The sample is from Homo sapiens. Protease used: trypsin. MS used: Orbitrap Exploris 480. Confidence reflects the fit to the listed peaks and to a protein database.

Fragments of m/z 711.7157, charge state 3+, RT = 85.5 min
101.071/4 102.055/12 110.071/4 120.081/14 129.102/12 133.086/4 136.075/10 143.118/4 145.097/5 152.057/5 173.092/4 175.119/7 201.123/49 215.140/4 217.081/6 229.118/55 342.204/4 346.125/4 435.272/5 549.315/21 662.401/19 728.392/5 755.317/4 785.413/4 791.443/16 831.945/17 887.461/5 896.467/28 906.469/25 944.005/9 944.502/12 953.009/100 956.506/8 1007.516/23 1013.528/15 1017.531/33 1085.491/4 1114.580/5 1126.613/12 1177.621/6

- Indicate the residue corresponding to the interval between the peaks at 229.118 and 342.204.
  That is a gap of 113.086, so it matches leucine or isoleucine (L/I) (residue mass 113.084).

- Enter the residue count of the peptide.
  18 residues.

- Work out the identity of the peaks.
  y1 175.12, y3 435.27, y4 549.32, y5 662.40, y6 791.44, y7 906.47, y8 1007.52, y10 1177.62, y14^2 831.95, y15^2 896.47, y16^2 953.01, y17^2 1017.53, b2 229.12, b3 342.20, b8 956.51, b9 1013.53, b10 1126.61, y15-H2O^2 887.46, y16-H2O^2 944.01, y16-NH3^2 944.50, a2 201.12, int LT 215.14, int ES 217.08, int TDE 346.13, E immonium 102.06, F immonium 120.08

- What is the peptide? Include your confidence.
  VELESRLEGLTDEINFLR [high]

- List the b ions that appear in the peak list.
  b2, b3, b8, b9 and b10.

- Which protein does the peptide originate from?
  Keratin, type II cytoskeletal 8 (KRT8, P05787), residues 208 to 225.

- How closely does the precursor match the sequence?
  With a calculated m/z of 711.7111, the error comes to +6.5 ppm.

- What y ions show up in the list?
  y1, y3, y4, y5, y6, y7, y8, y10, y14, y15, y16 and y17.